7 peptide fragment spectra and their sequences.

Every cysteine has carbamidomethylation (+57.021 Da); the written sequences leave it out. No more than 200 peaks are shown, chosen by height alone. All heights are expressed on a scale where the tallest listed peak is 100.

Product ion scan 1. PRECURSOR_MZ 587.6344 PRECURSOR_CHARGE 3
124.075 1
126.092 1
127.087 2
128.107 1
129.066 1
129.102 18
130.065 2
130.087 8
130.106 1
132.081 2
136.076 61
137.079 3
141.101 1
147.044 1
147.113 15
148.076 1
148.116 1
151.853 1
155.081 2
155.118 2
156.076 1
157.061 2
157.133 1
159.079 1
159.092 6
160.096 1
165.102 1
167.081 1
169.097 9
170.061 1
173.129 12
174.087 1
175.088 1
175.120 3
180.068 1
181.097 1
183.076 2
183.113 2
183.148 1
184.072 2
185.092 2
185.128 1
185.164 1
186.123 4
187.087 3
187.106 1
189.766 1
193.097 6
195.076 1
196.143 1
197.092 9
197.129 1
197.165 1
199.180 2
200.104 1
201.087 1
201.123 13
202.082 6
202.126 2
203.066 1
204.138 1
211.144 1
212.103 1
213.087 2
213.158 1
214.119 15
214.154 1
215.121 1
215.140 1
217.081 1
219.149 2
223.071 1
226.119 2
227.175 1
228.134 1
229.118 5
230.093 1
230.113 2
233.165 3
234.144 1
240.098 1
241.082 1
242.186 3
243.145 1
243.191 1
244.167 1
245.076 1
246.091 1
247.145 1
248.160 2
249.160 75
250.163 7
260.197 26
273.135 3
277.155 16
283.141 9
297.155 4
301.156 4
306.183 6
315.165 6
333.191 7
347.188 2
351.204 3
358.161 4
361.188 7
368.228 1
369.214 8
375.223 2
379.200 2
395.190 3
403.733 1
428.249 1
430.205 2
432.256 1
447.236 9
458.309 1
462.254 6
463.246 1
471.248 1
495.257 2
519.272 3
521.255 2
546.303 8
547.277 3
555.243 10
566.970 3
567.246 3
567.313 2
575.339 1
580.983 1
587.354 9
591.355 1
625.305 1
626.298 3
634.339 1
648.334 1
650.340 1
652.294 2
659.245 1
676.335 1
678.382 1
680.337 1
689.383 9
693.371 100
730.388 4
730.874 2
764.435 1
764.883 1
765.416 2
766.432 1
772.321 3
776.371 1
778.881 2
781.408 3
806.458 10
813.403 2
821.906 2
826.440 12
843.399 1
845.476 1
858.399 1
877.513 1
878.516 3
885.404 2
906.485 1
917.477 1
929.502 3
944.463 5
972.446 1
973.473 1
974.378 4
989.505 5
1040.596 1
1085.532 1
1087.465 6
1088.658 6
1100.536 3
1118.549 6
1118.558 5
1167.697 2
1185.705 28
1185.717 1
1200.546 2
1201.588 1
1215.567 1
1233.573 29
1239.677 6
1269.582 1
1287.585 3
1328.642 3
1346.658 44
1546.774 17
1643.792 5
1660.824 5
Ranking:
* VNSIIDEYHNISDLK isolated at M+1: firm, 99%
Modified residues: none
Bonds covered: 13 of 14
Protein: Eukaryotic translation initiation factor 4 gamma 2 (NEMVEDRAFT_v1g130495, A7ST03)
Residues the ladder does not order: S3-I4
Peak annotations: 147.113 = y1, 260.197 = y2, 375.223 = y3, 462.254 = y4, 575.339 = y5, 689.383 = y6, 826.440 = y7, 989.505 = y8, 495.257 = y8^2, 1118.549 = y9, 1233.573 = y10, 1346.658 = y11, 1546.774 = y13, 1660.824 = y14, 214.119 = b2, 129.102 = y1-H2O, 130.087 = y1-NH3, 242.186 = y2-H2O, 1100.536 = y9-H2O, 1215.567 = y10-H2O, 1328.642 = y11-H2O, 764.883 = y13-H2O^2, 1643.792 = y14-NH3, 821.906 = y14-H2O^2, 197.092 = b2-NH3, 283.141 = b3-H2O, 186.123 = a2, 297.155 = internal-NSI-H2O, 315.165 = internal-NSI, 358.161 = internal-IDE, 428.249 = internal-NSII, 471.248 = internal-IIDE, 136.076 = imm. Y, 130.106 = y1-H2O 13C, 137.079 = imm. Y 13C, 148.116 = y1 13C, 215.121 = b2 13C, 243.191 = y2-H2O 13C

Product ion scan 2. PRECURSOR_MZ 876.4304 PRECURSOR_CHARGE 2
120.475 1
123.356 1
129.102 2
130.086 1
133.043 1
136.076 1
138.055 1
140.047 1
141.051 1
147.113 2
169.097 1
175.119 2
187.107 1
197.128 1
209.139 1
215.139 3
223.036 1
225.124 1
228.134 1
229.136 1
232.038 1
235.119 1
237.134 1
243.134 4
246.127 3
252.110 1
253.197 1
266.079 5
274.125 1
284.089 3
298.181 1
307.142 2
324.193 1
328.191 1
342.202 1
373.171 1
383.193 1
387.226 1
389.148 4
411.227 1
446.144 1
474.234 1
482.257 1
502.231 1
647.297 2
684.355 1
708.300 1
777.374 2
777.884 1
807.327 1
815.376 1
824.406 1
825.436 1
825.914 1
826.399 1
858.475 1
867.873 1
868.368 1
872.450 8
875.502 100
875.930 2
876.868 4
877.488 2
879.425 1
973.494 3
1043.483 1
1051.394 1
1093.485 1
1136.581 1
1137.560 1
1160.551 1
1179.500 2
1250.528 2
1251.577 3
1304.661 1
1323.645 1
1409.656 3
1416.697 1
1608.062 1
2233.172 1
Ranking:
* ELVSADYTPSNQEAVK isolated at M+1: good, 90%
Modified residues: none
Bonds covered: 6 of 15
Protein: Nicotinamide N-methyltransferase (NEMVEDRAFT_v1g209258, A7SAG4)
Residues the ladder does not order: E1-L2, S4-A5, D6-Y7, P9-V15
Peak annotations: 147.113 = y1, 872.450 = y8, 973.494 = y9, 1251.577 = y11, 1409.656 = y13, 243.134 = b2, 342.202 = b3, 129.102 = y1-H2O, 130.086 = y1-NH3, 225.124 = b2-H2O, 324.193 = b3-H2O, 411.227 = b4-H2O, 482.257 = b5-H2O, 215.139 = a2, 875.930 = precursor^2, 373.171 = internal-VSAD, 136.076 = imm. Y

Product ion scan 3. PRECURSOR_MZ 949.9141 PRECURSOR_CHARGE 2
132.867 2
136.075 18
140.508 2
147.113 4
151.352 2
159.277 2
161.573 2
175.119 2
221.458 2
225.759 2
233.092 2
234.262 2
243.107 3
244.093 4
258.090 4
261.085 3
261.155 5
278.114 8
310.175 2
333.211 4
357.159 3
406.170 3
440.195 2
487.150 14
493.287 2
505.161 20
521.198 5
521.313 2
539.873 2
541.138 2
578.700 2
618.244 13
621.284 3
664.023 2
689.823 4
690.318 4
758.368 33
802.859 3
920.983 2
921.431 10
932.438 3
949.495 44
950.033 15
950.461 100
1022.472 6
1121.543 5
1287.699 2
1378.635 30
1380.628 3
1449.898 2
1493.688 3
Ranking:
* YNQDPCVTYPSYTYK: firm, 99%
Modified residues: only the fixed ones
Bonds covered: 10 of 14
Protein: ShKT domain-containing protein (NEMVEDRAFT_v1g241092, A7RW24)
Residues the ladder does not order: Y1-N2, P10-T13
Peak annotations: 147.113 = y1, 310.175 = y2, 758.368 = y6, 921.431 = y7, 1022.472 = y8, 1121.543 = y9, 1378.635 = y11, 689.823 = y11^2, 278.114 = b2, 406.170 = b3, 521.198 = b4, 618.244 = b5, 802.859 = y13-NH3^2, 261.085 = b2-NH3, 243.107 = internal-NQ, 244.093 = internal-QD, 258.090 = internal-PC, 357.159 = internal-PCV, 136.075 = imm. Y

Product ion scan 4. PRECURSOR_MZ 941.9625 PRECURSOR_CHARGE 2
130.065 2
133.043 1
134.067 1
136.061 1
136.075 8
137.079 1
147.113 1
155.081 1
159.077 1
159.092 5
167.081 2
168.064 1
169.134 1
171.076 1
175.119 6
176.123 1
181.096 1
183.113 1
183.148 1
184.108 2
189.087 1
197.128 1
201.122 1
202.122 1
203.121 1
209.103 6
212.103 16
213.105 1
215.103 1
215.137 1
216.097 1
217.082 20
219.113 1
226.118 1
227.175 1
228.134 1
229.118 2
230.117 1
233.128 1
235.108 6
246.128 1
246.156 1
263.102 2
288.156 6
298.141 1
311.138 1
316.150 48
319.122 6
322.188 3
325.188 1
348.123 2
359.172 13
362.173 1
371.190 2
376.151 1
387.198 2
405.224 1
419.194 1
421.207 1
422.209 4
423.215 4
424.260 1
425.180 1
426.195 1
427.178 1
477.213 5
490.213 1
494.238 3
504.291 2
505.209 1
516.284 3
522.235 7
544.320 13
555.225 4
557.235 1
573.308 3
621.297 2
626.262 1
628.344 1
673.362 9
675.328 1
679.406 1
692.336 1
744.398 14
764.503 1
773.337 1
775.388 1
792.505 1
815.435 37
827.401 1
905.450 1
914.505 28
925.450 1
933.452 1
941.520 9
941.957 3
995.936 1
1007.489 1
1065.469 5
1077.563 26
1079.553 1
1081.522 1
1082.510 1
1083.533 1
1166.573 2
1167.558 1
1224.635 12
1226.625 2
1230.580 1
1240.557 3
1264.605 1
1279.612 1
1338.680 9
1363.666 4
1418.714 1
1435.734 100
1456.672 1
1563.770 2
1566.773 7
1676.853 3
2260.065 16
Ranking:
* TDVMPNFYVAAEGLQAR isolated at M+1: firm, 99%
Modified residues: none
Bonds covered: 13 of 16
Protein: beta-N-acetylhexosaminidase (NEMVEDRAFT_v1g201552, A7RSQ4)
Residues the ladder does not order: T1-D2, G13-Q15
Peak annotations: 175.119 = y1, 246.156 = y2, 544.320 = y5, 673.362 = y6, 744.398 = y7, 815.435 = y8, 914.505 = y9, 1077.563 = y10, 1224.635 = y11, 1338.680 = y12, 1435.734 = y13, 1566.773 = y14, 217.082 = b2, 316.150 = b3, 1418.714 = y13-NH3, 298.141 = b3-H2O, 189.087 = a2, 288.156 = a3, 184.108 = internal-PN-CO, 212.103 = internal-PN, 215.103 = internal-DV, 311.138 = internal-FY, 359.172 = internal-PNF, 371.190 = internal-VAAE, 425.180 = internal-NFY, 490.213 = internal-MPNF, 522.235 = internal-PNFY, 692.336 = internal-PNFYVA, 136.075 = imm. Y, 137.079 = imm. Y 13C, 176.123 = y1 13C, 213.105 = internal-PN 13C

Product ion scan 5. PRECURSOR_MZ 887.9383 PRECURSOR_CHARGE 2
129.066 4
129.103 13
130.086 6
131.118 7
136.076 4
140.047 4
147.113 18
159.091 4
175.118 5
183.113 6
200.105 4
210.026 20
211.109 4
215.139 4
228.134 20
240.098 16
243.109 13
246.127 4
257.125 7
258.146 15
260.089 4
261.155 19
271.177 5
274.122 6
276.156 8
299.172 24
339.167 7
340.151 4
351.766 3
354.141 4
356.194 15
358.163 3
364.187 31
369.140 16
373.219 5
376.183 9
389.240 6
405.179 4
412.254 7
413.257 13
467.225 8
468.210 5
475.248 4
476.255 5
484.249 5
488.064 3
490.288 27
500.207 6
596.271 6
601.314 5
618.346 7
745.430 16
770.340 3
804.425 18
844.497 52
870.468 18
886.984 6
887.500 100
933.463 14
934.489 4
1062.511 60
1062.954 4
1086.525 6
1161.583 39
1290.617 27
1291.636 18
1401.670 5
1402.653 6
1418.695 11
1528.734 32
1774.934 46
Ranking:
* LNQQEVEEWQTLEK isolated at M+1: firm, 99%
Modified residues: none
Bonds covered: 12 of 13
Protein: Nicalin (NEMVEDRAFT_v1g191831, A7SNU3)
Residues the ladder does not order: L1-N2
Peak annotations: 147.113 = y1, 276.156 = y2, 389.240 = y3, 490.288 = y4, 618.346 = y5, 804.425 = y6, 933.463 = y7, 1062.511 = y8, 1161.583 = y9, 1290.617 = y10, 1418.695 = y11, 228.134 = b2, 356.194 = b3, 484.249 = b4, 129.103 = y1-H2O, 130.086 = y1-NH3, 258.146 = y2-H2O, 601.314 = y5-NH3, 1528.734 = y12-H2O, 211.109 = b2-NH3, 339.167 = b3-NH3, 467.225 = b4-NH3, 596.271 = b5-NH3, 215.139 = internal-TL, 243.109 = internal-NQ, 257.125 = internal-QQ, 340.151 = internal-EVE-H2O, 358.163 = internal-EVE, 500.207 = internal-NQQE, 159.091 = imm. W

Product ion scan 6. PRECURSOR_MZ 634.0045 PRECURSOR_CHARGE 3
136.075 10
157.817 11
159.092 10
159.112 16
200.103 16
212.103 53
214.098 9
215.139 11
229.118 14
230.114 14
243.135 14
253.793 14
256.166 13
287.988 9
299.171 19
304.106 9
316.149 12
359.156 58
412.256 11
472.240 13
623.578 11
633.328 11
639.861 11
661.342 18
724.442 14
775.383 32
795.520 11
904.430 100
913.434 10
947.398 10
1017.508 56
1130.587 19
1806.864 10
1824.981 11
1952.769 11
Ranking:
* (+43.01)-SVEIVAQLIENGMNIAR: good, 90%
Modified residues: carbamylation on the N-terminus
Bonds covered: 8 of 16
Protein: Pyruvate kinase (NEMVEDRAFT_v1g157664, A7RER9)
Residues the ladder does not order: S1-V2, V5-Q7, G12-R17
Peak annotations: 661.342 = y6, 775.383 = y7, 904.430 = y8, 1017.508 = y9, 1130.587 = y10, 230.114 = b2, 359.156 = b3, 472.240 = b4, 212.103 = b2-H2O, 200.103 = internal-AQ, 215.139 = internal-EI-CO, 229.118 = internal-VE, 243.135 = internal-EI, 299.171 = internal-VAQ, 412.256 = internal-IVAQ

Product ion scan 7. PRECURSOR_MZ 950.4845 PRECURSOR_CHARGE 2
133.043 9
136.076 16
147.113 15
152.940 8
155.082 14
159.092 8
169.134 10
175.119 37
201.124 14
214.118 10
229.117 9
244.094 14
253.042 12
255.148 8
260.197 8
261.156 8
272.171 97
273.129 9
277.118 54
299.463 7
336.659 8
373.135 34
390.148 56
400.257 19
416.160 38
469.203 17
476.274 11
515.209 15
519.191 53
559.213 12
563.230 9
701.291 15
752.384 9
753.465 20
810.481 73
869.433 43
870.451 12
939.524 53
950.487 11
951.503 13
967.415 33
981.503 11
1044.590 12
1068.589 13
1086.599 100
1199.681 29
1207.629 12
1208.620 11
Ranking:
* (+43.01)-VAGDEWLFEGPGTLIPR: good, 85%
Modified residues: carbamylation on the N-terminus
Bonds covered: 9 of 16
Protein: Major vault protein (NEMVEDRAFT_v1g190506, A7SJL4)
Residues the ladder does not order: V1-A2, G3-E5, P11-I15
Peak annotations: 175.119 = y1, 272.171 = y2, 753.465 = y7, 810.481 = y8, 939.524 = y9, 1086.599 = y10, 1199.681 = y11, 214.118 = b2, 515.209 = b5, 701.291 = b6, 255.148 = y2-NH3, 1068.589 = y10-H2O, 870.451 = y16-H2O^2, 950.487 = precursor^2, 155.082 = internal-GP, 244.094 = internal-AGD, 277.118 = internal-FE, 373.135 = internal-AGDE, 159.092 = imm. W

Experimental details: In terms of species, the sample is from Nematostella vectensis. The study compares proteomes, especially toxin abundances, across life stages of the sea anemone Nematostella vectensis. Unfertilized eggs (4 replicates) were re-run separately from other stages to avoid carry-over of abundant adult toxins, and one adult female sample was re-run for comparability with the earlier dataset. The proteins were cleaved with trypsin. Which instrument? Q Exactive. Peaks come from MaxQuant's processed lists, in which most multiply charged fragments are given as 1+.